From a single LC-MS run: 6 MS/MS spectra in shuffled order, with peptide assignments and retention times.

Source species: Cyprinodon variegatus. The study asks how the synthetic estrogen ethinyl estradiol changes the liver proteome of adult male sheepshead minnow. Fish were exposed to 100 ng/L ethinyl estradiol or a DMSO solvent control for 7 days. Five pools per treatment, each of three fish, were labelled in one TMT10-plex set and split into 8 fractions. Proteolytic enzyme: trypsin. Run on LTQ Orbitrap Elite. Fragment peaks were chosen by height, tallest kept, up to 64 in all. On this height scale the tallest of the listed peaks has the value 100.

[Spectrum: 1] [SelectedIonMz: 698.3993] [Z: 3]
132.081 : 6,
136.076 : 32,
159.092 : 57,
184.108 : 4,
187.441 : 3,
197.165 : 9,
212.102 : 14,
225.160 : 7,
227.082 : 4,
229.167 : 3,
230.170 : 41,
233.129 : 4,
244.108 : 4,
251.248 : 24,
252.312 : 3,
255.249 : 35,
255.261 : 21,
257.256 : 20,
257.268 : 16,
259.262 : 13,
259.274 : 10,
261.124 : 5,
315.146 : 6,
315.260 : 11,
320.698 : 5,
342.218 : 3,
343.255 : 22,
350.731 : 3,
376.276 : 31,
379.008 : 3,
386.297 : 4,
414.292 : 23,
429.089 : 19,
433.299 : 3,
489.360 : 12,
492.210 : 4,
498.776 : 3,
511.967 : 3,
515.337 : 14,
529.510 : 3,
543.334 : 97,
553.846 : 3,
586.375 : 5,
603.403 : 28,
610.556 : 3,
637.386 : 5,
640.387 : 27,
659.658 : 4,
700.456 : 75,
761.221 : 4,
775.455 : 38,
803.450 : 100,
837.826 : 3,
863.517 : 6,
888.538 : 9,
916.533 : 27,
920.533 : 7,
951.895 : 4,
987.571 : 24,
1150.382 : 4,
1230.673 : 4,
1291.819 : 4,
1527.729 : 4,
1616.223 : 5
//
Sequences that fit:
1. (tmt)-IAEPYIAWGYPNLK(tmt) (secure, 99%)
Fragment annotation: 376.28 y1, 489.36 y2, 603.40 y3, 700.46 y4, 350.73 y4(2+), 863.52 y5, 920.53 y6, 343.26 b1, 414.29 b2, 543.33 b3, 640.39 b4, 803.45 b5, 916.53 b6, 987.57 b7, 1230.67 b9, 586.38 y3-NH3, 342.22 y4-NH3(2+), 315.26 a1, 386.30 a2, 515.34 a3, 775.46 a5, 888.54 a6, 184.11 internal-PN-CO, 212.10 internal-PN, 233.13 internal-PY-CO, 244.11 internal-WG, 261.12 internal-PY, 315.15 internal-AWG, 136.08 Y immonium, 159.09 W immonium, 230.17 cleaved tag
tR = 160.4 min

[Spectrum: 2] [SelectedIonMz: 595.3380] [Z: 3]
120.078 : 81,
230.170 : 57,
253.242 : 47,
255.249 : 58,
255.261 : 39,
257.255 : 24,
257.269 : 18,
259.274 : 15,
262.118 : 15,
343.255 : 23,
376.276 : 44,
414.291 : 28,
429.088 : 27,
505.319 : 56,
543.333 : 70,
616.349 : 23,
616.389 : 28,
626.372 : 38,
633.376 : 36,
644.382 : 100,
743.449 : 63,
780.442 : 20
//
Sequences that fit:
1. (tmt)-LAETVFNFQEK(tmt) (secure, 99%)
Fragment annotation: 376.28 y1, 505.32 y2, 633.38 y3, 780.44 y4, 343.26 b1, 414.29 b2, 543.33 b3, 644.38 b4, 743.45 b5, 616.35 y3-NH3, 626.37 b4-H2O, 616.39 a4, 262.12 internal-FN, 120.08 F immonium, 230.17 cleaved tag
tR = 143.0 min

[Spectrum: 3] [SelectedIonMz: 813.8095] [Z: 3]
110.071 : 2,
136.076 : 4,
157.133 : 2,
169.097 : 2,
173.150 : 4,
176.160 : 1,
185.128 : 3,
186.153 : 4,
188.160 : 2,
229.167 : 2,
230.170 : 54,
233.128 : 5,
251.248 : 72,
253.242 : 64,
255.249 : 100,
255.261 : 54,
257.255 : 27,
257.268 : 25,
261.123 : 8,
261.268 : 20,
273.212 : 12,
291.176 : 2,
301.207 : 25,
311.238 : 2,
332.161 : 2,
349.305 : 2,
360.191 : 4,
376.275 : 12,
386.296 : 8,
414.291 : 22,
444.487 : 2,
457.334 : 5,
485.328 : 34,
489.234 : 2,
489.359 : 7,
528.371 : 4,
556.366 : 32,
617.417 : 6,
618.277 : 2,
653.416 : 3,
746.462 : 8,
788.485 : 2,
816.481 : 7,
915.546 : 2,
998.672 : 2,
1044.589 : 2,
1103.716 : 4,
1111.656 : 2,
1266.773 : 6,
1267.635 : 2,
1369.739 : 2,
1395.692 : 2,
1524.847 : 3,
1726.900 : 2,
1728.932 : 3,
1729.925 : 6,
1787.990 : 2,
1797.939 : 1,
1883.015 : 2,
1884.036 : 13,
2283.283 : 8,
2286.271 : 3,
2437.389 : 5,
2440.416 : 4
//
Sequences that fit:
1. (tmt)-ALAAPYVEEYK(tmt)EQLK(tmt) (secure, 99%)
Fragment annotation: 376.28 y1, 489.36 y2, 617.42 y3, 746.46 y4, 1103.72 y5, 1266.77 y6, 1884.04 y11, 301.21 b1, 414.29 b2, 485.33 b3, 556.37 b4, 653.42 b5, 816.48 b6, 915.55 b7, 1044.59 b8, 273.21 a1, 386.30 a2, 457.33 a3, 528.37 a4, 788.49 a6, 332.16 internal-APY, 360.19 internal-PYV, 489.23 internal-PYVE, 618.28 internal-PYVEE, 136.08 Y immonium, 230.17 cleaved tag
tR = 126.5 min

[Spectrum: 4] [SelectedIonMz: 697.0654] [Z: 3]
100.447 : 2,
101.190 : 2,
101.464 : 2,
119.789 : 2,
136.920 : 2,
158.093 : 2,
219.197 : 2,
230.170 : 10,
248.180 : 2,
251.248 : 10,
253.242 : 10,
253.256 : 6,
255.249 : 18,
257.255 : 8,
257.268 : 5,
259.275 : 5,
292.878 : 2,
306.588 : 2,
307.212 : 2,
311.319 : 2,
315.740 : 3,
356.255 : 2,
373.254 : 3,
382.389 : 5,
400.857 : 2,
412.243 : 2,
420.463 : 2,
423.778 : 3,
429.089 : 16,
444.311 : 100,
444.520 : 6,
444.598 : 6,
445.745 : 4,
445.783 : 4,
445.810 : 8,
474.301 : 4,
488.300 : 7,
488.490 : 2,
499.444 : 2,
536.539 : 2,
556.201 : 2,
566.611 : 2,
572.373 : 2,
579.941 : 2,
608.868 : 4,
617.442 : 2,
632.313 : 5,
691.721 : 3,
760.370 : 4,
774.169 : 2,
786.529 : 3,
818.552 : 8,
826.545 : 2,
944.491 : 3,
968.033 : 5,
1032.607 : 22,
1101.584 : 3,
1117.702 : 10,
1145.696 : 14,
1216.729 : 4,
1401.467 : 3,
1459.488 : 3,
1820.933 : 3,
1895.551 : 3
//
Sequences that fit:
1. (tmt)-K(tmt)ASTEGIAIQGQQGSR (secure, 99%)
Fragment annotation: 632.31 y6, 760.37 y7, 944.49 y9, 373.25 b3(2+), 423.78 b4(2+), 488.30 b5(2+), 1032.61 b6, 1145.70 b7, 1216.73 b8, 608.87 b8(2+), 158.09 y1-NH3, 1117.70 a7, 230.17 cleaved tag
tR = 64.2 min

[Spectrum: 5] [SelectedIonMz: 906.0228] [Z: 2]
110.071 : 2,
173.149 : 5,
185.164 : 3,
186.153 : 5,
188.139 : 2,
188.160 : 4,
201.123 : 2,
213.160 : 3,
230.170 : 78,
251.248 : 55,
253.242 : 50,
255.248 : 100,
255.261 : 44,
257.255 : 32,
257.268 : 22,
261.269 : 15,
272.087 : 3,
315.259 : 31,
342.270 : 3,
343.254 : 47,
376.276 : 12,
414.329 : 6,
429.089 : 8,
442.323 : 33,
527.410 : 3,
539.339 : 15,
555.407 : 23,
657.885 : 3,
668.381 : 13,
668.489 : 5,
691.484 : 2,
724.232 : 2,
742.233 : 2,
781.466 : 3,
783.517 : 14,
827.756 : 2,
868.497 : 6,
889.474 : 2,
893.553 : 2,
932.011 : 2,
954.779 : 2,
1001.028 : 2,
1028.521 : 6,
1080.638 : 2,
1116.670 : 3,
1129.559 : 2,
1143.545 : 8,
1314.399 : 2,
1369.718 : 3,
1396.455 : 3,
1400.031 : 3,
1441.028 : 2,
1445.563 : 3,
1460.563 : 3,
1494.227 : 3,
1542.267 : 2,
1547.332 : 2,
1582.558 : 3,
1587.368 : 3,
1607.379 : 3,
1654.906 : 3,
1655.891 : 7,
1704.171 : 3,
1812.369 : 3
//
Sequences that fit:
1. (tmt)-IVLLDC(cam)SLEYK(tmt) (secure, 99%)
Fragment annotation: 376.28 y1, 539.34 y2, 668.38 y3, 781.47 y4, 868.50 y5, 1028.52 y6, 1143.55 y7, 1369.72 y9, 343.25 b1, 442.32 b2, 555.41 b3, 668.49 b4, 783.52 b5, 315.26 a1, 414.33 a2, 527.41 a3, 230.17 cleaved tag
tR = 152.5 min

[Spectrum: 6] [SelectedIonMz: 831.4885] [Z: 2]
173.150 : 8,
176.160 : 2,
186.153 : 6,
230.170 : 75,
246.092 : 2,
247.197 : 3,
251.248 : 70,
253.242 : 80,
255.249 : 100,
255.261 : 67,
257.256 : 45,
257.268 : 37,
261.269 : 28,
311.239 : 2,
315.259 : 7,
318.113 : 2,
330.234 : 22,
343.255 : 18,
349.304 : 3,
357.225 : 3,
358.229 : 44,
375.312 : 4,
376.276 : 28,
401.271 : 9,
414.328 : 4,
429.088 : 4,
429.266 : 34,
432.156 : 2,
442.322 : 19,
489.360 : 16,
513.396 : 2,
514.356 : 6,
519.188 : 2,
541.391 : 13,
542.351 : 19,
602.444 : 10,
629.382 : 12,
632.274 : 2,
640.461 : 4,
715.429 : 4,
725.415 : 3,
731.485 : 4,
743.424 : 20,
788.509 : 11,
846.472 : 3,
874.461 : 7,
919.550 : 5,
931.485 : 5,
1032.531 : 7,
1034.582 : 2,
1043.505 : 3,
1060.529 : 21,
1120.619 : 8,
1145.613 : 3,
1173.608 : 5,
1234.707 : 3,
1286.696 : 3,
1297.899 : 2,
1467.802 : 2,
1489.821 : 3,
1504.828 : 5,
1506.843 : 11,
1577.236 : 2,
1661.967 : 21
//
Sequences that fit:
1. (tmt)-QALSNMGEILK(tmt) (secure, 99%)
Fragment annotation: 376.28 y1, 489.36 y2, 602.44 y3, 731.49 y4, 788.51 y5, 919.55 y6, 1120.62 y8, 358.23 b1, 429.27 b2, 542.35 b3, 629.38 b4, 743.42 b5, 874.46 b6, 931.49 b7, 1060.53 b8, 1173.61 b9, 1286.70 b10, 725.42 b5-H2O, 1043.51 b8-NH3, 330.23 a1, 401.27 a2, 514.36 a3, 715.43 a5, 846.47 a6, 1032.53 a8, 1145.61 a9, 1661.97 precursor, 318.11 internal-MGE, 432.16 internal-NMGE, 230.17 cleaved tag
tR = 124.6 min